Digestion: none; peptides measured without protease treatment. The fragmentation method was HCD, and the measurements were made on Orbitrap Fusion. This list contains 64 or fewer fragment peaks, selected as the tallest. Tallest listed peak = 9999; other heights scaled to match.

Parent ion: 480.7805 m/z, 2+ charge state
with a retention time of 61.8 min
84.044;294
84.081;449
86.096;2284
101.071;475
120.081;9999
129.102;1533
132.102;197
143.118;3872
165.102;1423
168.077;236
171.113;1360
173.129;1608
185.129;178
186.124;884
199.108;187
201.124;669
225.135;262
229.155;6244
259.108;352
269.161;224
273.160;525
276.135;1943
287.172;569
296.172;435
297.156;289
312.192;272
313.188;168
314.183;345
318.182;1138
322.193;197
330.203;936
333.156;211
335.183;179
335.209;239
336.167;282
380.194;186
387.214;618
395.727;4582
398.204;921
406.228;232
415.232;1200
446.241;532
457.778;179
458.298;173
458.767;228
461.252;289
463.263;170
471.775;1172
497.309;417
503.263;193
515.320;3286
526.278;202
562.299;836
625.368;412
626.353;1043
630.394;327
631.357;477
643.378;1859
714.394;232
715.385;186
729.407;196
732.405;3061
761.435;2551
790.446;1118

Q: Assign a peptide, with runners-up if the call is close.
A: GLFQGKTPL (secure)

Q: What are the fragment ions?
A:
  84.04 Q-NH3 immonium
  84.08 K-NH3 immonium
  86.10 L/I immonium
  101.07 Q immonium
  120.08 F immonium
  132.10 y1+
  143.12 a2+
  171.11 b2+
  186.12 GK internal
  199.11 TP internal
  229.16 y2+
  269.16 GKT-H2O internal
  276.14 FQ internal
  287.17 GKT internal
  312.19 y3-H2O+
  313.19 y6-H2O++
  314.18 QGK internal
  318.18 b3+
  322.19 y6++
  330.20 y3+
  333.16 FQG internal
  387.21 y7-NH3++
  395.73 y7++
  406.23 b8-H2O++
  415.23 b8++
  446.24 b4+
  458.30 y4+
  461.25 FQGK internal
  471.78 prec-H2O++
  497.31 y5-H2O+
  503.26 b5+
  515.32 y5+
  625.37 y6-H2O+
  626.35 y6-NH3+
  631.36 b6+
  643.38 y6+
  714.39 b7-H2O+
  715.39 b7-NH3+
  732.41 b7+
  790.45 y7+

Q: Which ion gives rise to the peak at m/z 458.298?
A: The peak at m/z 458.298 belongs to y4+, i.e. the last 4 residues (KTPL), charge 1+.

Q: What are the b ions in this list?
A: b2, b3, b4, b5, b6, b7 and b8.

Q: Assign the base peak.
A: The ion observed at m/z 120.081 is F immonium. It represents the immonium ion of phenylalanine.

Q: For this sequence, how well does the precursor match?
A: Theory gives m/z 480.7793; the error is then +2.5 ppm.